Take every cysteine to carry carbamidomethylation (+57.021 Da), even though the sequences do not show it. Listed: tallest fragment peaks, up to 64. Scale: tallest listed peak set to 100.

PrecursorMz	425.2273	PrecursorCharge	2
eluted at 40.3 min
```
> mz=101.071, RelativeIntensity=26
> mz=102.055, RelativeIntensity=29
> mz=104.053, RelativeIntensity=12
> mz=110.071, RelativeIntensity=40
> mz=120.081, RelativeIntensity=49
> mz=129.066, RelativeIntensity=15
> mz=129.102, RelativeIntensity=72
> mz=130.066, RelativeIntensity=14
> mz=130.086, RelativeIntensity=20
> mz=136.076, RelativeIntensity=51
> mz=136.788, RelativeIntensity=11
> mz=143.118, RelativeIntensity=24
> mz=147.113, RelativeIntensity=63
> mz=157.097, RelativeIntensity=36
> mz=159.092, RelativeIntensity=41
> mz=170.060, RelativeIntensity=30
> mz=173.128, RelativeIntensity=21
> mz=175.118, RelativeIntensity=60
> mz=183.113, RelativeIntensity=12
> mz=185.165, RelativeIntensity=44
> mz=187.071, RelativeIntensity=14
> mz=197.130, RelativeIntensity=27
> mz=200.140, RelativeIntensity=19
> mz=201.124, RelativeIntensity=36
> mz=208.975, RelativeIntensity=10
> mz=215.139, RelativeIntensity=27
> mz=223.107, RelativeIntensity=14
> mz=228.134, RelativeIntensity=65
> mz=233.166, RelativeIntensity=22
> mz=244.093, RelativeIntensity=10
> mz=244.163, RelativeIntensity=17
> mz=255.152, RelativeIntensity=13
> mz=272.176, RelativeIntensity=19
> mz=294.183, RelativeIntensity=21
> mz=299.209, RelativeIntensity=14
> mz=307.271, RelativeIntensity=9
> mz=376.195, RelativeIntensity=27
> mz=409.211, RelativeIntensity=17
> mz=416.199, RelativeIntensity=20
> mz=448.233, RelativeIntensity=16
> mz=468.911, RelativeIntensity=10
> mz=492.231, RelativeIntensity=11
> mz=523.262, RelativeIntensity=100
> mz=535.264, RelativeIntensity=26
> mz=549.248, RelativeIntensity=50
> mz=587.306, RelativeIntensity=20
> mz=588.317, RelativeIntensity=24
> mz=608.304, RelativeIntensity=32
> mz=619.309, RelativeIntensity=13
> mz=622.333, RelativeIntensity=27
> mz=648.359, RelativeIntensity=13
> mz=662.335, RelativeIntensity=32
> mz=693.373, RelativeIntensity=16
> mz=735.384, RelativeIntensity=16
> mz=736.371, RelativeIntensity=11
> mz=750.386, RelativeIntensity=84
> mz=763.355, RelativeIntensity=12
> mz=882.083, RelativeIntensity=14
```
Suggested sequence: VGAVFGGSR
Estimated confidence: fairly high, 90%
Not ruled out: none close
Modifications: none
Calculated monoisotopic mass: 848.4505 Da
Precursor error: -12.2 ppm
Cleavages seen: 7 of 8
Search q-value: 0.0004
Source protein: 3-oxoacyl-[acyl-carrier-protein] reductase (Cbr4, G3H3B9)
Position in protein: 4-12
Taxon: Cricetulus griseus
Ions assigned: F immonium (120.08) | a2 (129.10) | b2 (157.10) | y1 (175.12) | a3 (200.14) | b3 (228.13) | y4 (376.20) | y5 (523.26) | b7 (588.32) | y6 (622.33) | y7 (693.37) | y8 (750.39)

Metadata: The biological source of the sample is Cricetulus griseus. Sample details: strain: CHO-K1 (monoclonal antibody producing); material: cells; medium: SFM-II; treatment: 37 °C (no shift). Digested with trypsin. Measured on Orbitrap Eclipse (HCD).